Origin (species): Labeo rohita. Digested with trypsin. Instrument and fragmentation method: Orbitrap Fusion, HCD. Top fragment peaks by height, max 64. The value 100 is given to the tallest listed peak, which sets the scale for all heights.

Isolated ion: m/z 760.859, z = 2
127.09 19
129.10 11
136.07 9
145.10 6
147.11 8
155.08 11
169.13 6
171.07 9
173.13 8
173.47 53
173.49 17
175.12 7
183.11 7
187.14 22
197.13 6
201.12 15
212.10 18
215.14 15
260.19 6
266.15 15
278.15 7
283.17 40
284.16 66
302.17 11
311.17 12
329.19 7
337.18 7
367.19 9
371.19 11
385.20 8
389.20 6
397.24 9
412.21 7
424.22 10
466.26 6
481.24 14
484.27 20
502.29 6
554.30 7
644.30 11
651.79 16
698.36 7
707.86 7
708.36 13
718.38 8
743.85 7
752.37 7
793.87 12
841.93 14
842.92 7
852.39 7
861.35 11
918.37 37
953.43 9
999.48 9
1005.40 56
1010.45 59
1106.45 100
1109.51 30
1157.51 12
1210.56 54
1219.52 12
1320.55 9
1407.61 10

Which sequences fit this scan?
ISTITSGGC(cam)YGGGYK
Probability: 99%

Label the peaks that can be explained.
{"y(1)": 147.11, "y(3)": 367.19, "y(4)": 424.22, "y(5)": 481.24, "y(6)": 644.30, "y(8)": 861.35, "y(9)": 918.37, "y(10)": 1005.40, "y(11)": 1106.45, "y(12)": 1219.52, "y(14)": 1407.61, "b(2)": 201.12, "b(3)": 302.17, "y(1)-H2O": 129.10, "y(13)-H2O²⁺": 651.79, "b(2)-H2O": 183.11, "b(3)-H2O": 284.16, "b(4)-H2O": 397.24, "a(2)": 173.13, "Imm-Y": 136.07}

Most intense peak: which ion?
m/z 1106.45 is assigned as y(11), that is, the last 11 residues (TSGGCYGGGYK), charge 1+.